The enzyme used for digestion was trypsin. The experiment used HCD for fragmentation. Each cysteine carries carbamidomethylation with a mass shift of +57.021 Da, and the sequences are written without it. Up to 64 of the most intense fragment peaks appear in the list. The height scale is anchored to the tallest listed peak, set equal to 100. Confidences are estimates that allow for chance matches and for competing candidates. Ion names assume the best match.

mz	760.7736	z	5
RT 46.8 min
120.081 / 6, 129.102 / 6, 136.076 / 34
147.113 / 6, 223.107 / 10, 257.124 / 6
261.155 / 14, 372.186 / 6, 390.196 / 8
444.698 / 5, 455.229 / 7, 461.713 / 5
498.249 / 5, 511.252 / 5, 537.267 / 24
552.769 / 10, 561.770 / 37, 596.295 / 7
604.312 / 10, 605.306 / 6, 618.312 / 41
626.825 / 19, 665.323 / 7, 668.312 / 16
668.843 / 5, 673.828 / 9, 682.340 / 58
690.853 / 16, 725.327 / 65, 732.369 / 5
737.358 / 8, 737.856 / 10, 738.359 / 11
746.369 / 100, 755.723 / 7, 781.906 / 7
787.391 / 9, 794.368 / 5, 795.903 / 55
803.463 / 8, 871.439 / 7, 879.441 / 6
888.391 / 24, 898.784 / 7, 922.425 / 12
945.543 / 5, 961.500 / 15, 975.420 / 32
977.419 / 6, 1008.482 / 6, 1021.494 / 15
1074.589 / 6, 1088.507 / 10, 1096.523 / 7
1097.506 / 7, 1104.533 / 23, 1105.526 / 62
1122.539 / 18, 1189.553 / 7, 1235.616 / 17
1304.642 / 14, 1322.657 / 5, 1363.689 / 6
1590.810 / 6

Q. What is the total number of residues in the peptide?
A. It has 33 residues.

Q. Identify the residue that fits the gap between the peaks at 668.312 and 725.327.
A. The spacing comes out at 57.015. That corresponds to glycine (G), residue mass 57.021.

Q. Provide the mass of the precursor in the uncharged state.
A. It comes to 3798.832 Da, via (m/z − 1.00728) × 5.

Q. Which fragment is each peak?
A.
147.113	y1
261.155	y2
390.196	y3
537.267	y4
668.312	y5
725.327	y6
888.391	y7
444.698	y7++
975.420	y8
1088.507	y9
1189.553	y10
1105.526	y19++
737.358	y19+++
879.441	b8
1008.482	b9
1122.539	b10
561.770	b10++
1235.616	b11
618.312	b11++
682.340	b12++
455.229	b12+++
746.369	b13++
1590.810	b14
795.903	b14++
129.102	y1-H2O
372.186	y3-H2O
1096.523	y19-H2O++
552.769	b10-H2O++
673.828	b12-NH3++
737.856	b13-NH3++
787.391	b14-NH3++
257.124	internal QQ
665.323	internal PTSELH
120.081	Imm-F
136.076	Imm-Y
738.359	b13-NH3++ isotope

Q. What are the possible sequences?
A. SGLFHSHLENLQQVPTSELHEQVTLSYGMFENK - 0.99

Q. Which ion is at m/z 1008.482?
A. m/z 1008.482 is due to b9, that is, the first 9 residues (SGLFHSHLE), charge 1+.

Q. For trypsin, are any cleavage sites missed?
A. None present.

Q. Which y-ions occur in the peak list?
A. y1, y2, y3, y4, y5, y6, y7, y8, y9, y10 and y19.

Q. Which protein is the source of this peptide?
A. Beta-1,3-N-acetylglucosaminyltransferase lunatic fringe (LFNG, Q8NES3), residues 308 to 340.